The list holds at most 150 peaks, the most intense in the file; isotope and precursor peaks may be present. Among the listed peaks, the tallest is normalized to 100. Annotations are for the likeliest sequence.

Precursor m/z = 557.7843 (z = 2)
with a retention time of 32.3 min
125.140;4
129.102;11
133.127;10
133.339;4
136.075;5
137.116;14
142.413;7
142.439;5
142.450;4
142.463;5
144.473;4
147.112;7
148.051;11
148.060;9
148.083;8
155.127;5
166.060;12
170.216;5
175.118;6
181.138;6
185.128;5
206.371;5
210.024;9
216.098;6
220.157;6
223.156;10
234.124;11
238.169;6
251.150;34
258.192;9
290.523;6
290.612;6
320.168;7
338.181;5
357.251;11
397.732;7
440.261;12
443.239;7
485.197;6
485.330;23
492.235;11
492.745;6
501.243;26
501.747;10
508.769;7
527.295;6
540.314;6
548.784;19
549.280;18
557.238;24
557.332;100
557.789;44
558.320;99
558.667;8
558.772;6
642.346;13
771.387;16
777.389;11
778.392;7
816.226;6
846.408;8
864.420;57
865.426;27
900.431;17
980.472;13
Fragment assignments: 136.075 Imm-Y | 137.116 y1-H2O | 155.127 y1 | 223.156 a2 | 251.150 b2 | 320.168 b3-H2O | 338.181 b3 | 440.261 y4 | 492.235 y9-H2O^2+ | 501.243 b4 | 527.295 y5 | 548.784 prec-H2O^2+ | 549.280 prec-H2O^2+ isotope | 557.789 prec^2+ | 777.389 y7 | 778.392 y7 isotope | 846.408 y8-H2O | 864.420 y8 | 865.426 y8 isotope
Candidate: LHSYSSPSTK(+8) (near certain)
Modifications: a heavy SILAC label on K10 | Mass error: -0.5 ppm | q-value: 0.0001 | Taxon: Homo sapiens | Neutral mass: 1113.554 Da

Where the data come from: The biological material was derived from Homo sapiens. Triplex SILAC HEK293T, PP7-tagged RNA baits captured with PCP-3xFLAG on M2 FLAG beads; on-bead DTT reduction and trypsin digestion; 50 cm PepMap C18 nano-LC, 180 min gradient; Orbitrap Fusion. Sample conditions: strain: HEK293T; material: cells; extract: FLAG pull-down of PP7-tagged RNA. The protease used was trypsin. Instrument: Orbitrap Fusion; fragmentation: HCD.